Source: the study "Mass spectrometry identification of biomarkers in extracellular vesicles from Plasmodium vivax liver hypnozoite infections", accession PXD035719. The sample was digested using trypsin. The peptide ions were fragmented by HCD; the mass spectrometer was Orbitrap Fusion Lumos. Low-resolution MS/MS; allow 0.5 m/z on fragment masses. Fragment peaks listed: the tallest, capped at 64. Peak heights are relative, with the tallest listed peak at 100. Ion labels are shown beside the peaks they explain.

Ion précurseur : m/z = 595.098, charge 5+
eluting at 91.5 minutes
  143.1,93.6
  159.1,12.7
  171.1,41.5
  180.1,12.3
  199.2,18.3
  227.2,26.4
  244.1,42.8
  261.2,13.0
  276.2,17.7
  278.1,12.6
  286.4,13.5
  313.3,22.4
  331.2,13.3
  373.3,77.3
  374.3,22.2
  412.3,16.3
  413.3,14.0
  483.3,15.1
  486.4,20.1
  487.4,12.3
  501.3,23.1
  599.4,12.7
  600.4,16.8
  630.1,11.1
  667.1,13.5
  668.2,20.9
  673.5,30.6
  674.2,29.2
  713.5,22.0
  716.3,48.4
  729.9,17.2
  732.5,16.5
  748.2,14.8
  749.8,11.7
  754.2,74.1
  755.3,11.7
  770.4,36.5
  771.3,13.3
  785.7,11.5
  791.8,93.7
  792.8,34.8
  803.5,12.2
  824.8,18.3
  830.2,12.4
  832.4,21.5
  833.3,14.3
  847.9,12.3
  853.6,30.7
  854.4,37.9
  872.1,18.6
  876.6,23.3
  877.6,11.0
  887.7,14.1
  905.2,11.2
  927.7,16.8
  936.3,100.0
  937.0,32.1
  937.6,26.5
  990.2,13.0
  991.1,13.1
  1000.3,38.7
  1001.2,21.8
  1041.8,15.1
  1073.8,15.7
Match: unknown
Measured neutral mass: 2970.454 Da